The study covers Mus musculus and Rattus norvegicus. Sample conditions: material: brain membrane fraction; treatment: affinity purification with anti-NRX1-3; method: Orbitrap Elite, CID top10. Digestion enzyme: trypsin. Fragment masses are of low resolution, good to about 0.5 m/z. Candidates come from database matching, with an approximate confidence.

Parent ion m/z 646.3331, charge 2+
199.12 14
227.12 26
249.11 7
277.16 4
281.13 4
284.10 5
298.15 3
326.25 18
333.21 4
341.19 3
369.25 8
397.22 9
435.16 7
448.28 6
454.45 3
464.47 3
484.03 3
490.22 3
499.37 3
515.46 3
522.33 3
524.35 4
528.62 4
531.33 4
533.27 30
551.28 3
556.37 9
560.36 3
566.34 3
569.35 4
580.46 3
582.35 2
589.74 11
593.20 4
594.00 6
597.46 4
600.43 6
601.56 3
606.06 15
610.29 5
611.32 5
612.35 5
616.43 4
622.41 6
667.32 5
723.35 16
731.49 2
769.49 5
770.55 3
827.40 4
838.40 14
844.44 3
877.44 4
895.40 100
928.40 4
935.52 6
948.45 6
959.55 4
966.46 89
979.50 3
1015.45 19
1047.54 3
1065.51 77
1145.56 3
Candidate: ILVAGDSM[+57.0215]DSVK
Probability correct: 70%
Alternative assignments: ILVAGDSMD[+57.0215]SVK [5%]; something else [25%]
Marked peaks (first sequence): 333.21 [y3 +SVK], 448.28 [y4 +D], 723.35 [y6 +SM[+57.0215]], 838.40 [y7 +D], 895.40 [y8 +G], 966.46 [y9 +A], 1065.51 [y10 +V], 533.27 [y10²⁺], 589.74 [y11²⁺ +L], 227.12 [b2 +IL], 326.25 [b3 +V], 397.22 [b4 +A], 454.45 [b5 +G], 569.35 [b6 +D], 844.44 [b8 +SM[+57.0215]], 959.55 [b9 +D], 1145.56 [b11 +SV], 877.44 [y8-H2O], 948.45 [y9-H2O], 1047.54 [y10-H2O], 551.28 [b6-H2O], 199.12 [a2], 369.25 [a4]